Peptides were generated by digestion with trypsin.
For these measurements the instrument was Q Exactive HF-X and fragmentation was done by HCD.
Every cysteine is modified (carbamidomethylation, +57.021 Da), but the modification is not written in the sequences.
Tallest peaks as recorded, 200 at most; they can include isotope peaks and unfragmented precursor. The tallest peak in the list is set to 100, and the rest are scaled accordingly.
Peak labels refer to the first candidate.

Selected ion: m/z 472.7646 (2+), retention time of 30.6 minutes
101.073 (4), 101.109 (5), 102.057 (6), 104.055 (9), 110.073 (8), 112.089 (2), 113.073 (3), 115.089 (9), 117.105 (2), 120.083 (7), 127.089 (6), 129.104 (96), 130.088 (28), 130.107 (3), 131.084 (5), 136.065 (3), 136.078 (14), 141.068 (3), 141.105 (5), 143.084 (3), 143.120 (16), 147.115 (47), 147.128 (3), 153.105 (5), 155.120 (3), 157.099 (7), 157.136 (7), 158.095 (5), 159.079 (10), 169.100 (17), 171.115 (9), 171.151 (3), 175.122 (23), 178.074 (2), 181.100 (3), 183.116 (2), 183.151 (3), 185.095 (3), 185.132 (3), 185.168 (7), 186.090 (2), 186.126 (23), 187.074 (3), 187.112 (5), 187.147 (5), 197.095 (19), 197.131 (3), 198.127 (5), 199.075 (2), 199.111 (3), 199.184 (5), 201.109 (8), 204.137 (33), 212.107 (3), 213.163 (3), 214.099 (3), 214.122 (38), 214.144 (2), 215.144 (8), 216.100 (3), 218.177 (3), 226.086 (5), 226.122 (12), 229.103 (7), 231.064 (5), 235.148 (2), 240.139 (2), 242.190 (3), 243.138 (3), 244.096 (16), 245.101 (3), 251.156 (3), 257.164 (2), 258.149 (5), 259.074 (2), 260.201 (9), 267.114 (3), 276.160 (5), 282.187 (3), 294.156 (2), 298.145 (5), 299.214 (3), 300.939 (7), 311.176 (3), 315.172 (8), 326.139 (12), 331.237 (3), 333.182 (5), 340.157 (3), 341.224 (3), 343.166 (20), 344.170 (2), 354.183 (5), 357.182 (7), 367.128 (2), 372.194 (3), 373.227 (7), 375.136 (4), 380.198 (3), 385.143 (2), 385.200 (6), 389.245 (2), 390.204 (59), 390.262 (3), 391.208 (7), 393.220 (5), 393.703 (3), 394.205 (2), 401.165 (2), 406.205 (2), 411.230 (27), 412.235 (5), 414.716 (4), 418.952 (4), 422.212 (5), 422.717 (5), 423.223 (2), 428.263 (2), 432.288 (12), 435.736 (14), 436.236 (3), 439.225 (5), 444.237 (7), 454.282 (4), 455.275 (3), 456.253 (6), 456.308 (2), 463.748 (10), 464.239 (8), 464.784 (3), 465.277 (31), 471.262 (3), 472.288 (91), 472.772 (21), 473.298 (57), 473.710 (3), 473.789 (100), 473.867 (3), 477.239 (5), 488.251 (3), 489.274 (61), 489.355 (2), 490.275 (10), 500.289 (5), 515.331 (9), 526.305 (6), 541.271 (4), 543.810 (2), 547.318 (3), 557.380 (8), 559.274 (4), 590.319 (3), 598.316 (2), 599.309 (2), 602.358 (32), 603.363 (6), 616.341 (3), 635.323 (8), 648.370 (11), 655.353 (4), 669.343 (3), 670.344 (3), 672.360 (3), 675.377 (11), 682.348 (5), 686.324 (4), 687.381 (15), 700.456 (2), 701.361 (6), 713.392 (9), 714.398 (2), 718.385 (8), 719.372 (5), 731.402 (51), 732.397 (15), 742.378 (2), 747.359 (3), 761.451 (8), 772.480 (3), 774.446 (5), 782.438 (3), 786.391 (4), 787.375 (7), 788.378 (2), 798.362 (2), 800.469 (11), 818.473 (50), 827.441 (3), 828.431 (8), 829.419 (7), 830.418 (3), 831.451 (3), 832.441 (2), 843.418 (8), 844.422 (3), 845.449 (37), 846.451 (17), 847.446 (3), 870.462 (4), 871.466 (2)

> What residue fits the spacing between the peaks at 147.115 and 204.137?
Difference 57.022, in line with glycine (G) (residue mass 57.021).

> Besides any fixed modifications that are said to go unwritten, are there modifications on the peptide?
No, none to report.

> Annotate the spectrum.
101.109 Imm-K, 102.057 Imm-E, 129.104 y1-H2O, 130.088 y1-NH3, 130.107 y1-H2O isotope, 147.115 y1, 157.099 int. VG, 159.079 int. GE-CO, 185.168 int. LV-CO, 186.126 a2, 187.074 int. GE, 187.112 y2-NH3, 197.095 b2-NH3, 204.137 y2, 213.163 int. LV, 214.122 b2, 215.144 int. EL-CO, 216.100 int. NE-CO, 226.086 int. NE-H2O, 243.138 int. EL, 244.096 int. NE, 245.101 int. NE isotope, 315.172 a3, 326.139 b3-NH3, 333.182 y3, 343.166 b3, 344.170 b3 isotope, 357.182 int. NEL, 372.194 y4-H2O, 390.204 y4, 391.208 y4 isotope, 414.716 y8-NH3++, 439.225 b4-NH3, 456.253 b4, 489.274 y5, 490.275 y5 isotope, 602.358 y6, 603.363 y6 isotope, 713.392 y7-H2O, 714.398 y7-H2O isotope, 731.402 y7, 827.441 y8-H2O, 845.449 y8, 846.451 y8 isotope

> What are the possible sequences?
VNELVGEGK (firm)

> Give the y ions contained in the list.
y1, y2, y3, y4, y5, y6, y7 and y8.

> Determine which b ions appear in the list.
b2, b3 and b4.

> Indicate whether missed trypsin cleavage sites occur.
No.

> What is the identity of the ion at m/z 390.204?
The peak at m/z 390.204 comes from y4, that is, the last 4 residues (GEGK), charge 1+.